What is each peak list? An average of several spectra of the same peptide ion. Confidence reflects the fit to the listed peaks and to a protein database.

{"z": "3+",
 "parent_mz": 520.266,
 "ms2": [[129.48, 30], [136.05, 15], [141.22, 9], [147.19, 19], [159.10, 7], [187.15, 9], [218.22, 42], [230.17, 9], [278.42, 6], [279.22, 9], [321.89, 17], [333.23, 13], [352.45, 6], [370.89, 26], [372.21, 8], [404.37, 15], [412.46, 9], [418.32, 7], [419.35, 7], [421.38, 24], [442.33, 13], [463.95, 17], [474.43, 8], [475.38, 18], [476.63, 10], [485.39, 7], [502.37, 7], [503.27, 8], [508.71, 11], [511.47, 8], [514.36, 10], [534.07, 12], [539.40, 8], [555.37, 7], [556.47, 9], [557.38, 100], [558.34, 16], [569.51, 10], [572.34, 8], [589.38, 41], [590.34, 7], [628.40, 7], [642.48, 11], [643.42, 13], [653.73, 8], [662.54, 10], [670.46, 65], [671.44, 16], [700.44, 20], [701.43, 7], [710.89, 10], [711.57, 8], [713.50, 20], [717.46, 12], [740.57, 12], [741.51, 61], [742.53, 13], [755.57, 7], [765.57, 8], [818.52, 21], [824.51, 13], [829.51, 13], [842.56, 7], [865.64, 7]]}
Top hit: IRGDDLATQNAADAK [0.99]
Modified residues: none | Intensity explained: 59% | Cleavages seen: 11 of 14 | Order not fixed by the main ion series: I1-D4
Fragment assignments:
  147.19 y1+
  218.22 y2+
  279.22 b5++
  333.23 y3+
  404.37 y4+
  442.33 b4+
  475.38 y5+
  514.36 precursor-H2O+++
  534.07 b10-H2O++
  539.40 b5-H2O+
  557.38 b5+
  558.34 b5+ M+1
  569.51 b11-H2O++
  572.34 y6-NH3+
  589.38 y6+
  590.34 y6+ M+1
  642.48 a6+
  662.54 b13-H2O++
  670.46 b6+
  700.44 y7-NH3+
  701.43 y7-NH3+ M+1
  717.46 y7+
  741.51 b7+
  742.53 b7+ M+1
  818.52 y8+
  824.51 b8-H2O+
  842.56 b8+

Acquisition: The sample derives from Zea mays. Method used for fragmentation: HCD. Expect fragment mass errors of up to 0.5 m/z.